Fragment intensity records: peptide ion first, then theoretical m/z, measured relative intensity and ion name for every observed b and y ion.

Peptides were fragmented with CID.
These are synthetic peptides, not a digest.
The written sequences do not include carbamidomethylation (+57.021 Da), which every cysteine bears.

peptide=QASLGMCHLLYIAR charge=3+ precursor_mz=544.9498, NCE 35
  {175.1190, 15} <y1>
  {180.1237, 1} <y3^2+>
  {200.1030, 17} <b2>
  {246.1561, 31} <y2>
  {261.6554, 35} <y4^2+>
  {287.1350, 16} <b3>
  {318.1974, 18} <y5^2+>
  {359.2401, 95} <y3>
  {374.7394, 12} <y6^2+>
  {400.2191, 15} <b4>
  {443.1889, 71} <b8^2+>
  {443.2689, 71} <y7^2+>
  {457.2405, 13} <b5>
  {522.3035, 361} <y4>
  {523.2842, 379} <y8^2+>
  {556.2730, 5} <b10^2+>
  {588.8044, 130} <y9^2+>
  {617.3152, 999} <y10^2+>
  {635.3875, 116} <y5>
  {637.8046, 13} <b11^2+>
  {673.8572, 76} <y11^2+>
  {694.3467, 16} <b12^2+>
  {717.3732, 350} <y12^2+>
  {729.8652, 28} <b13^2+>
  {748.3116, 53} <b7>
  {748.4716, 53} <y6>
  {752.8918, 16} <y13^2+>
  {885.3705, 10} <b8>
  {885.5305, 10} <y7>
  {998.4547, 1} <b9>
  {1045.5612, 1} <y8>
  {1176.6017, 1} <y9>

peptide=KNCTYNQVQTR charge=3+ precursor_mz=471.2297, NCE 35
  {175.1190, 29} <y1>
  {202.6162, 35} <y3^2+>
  {243.1452, 47} <b2>
  {252.1505, 64} <y4^2+>
  {276.1666, 119} <y2>
  {316.1797, 48} <y5^2+>
  {334.1471, 54} <b5^2+>
  {373.2012, 276} <y6^2+>
  {391.1685, 108} <b6^2+>
  {403.1758, 40} <b3>
  {404.2252, 999} <y3>
  {454.7329, 59} <y7^2+>
  {455.1978, 773} <b7^2+>
  {503.2936, 546} <y4>
  {504.2235, 632} <b4>
  {504.7320, 632} <b8^2+>
  {505.2567, 266} <y8^2+>
  {568.7613, 47} <b9^2+>
  {585.2720, 28} <y9^2+>
  {619.2852, 73} <b10^2+>
  {631.3522, 185} <y5>
  {642.2935, 108} <y10^2+>
  {667.2868, 234} <b5>
  {745.3951, 134} <y6>
  {781.3298, 75} <b6>
  {908.4584, 4} <y7>
  {909.3883, 69} <b7>
  {1008.4567, 13} <b8>
  {1009.5061, 10} <y8>
  {1136.5153, 1} <b9>
  {1169.5367, 1} <y9>

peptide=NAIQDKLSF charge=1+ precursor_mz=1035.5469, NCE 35
  {299.1714, 38} <b3>
  {366.2024, 4} <y3>
  {427.2299, 33} <b4>
  {494.2973, 93} <y4>
  {542.2569, 96} <b5>
  {609.3243, 104} <y5>
  {670.3519, 173} <b6>
  {737.3828, 92} <y6>
  {783.4359, 999} <b7>
  {850.4669, 96} <y7>
  {870.4680, 509} <b8>
  {921.5040, 27} <y8>

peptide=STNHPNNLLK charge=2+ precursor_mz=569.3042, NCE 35
  {189.0870, 15} <b2>
  {260.1969, 58} <y2>
  {269.1244, 2} <b5^2+>
  {301.1870, 1} <y5^2+>
  {303.1299, 6} <b3>
  {326.1459, 10} <b6^2+>
  {349.7134, 4} <y6^2+>
  {373.2809, 23} <y3>
  {383.1674, 14} <b7^2+>
  {418.2429, 153} <y7^2+>
  {440.1888, 355} <b4>
  {475.2643, 249} <y8^2+>
  {487.3239, 45} <y4>
  {496.2514, 14} <b9^2+>
  {525.7881, 62} <y9^2+>
  {537.2416, 36} <b5>
  {601.3668, 36} <y5>
  {651.2845, 18} <b6>
  {698.4196, 999} <y6>
  {765.3275, 62} <b7>
  {835.4785, 125} <y7>
  {878.4115, 186} <b8>
  {949.5214, 40} <y8>
  {991.4955, 260} <b9>
  {1050.5691, 1} <y9>

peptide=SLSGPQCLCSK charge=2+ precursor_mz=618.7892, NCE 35
  {201.1234, 33} <b2>
  {234.1448, 20} <y2>
  {288.1554, 36} <b3>
  {334.1487, 1} <y5^2+>
  {345.1768, 11} <b4>
  {394.1755, 69} <y3>
  {398.1780, 1} <y6^2+>
  {442.2296, 1} <b5>
  {446.7044, 118} <y7^2+>
  {475.2151, 112} <y8^2+>
  {507.2596, 40} <y4>
  {518.7311, 999} <y9^2+>
  {570.2882, 14} <b6>
  {575.2732, 16} <y10^2+>
  {667.2902, 69} <y5>
  {730.3188, 9} <b7>
  {795.3488, 15} <y6>
  {843.4029, 23} <b8>
  {892.4016, 95} <y7>
  {949.4230, 158} <y8>
  {1003.4336, 22} <b9>
  {1036.4551, 141} <y9>
  {1090.4656, 14} <b10>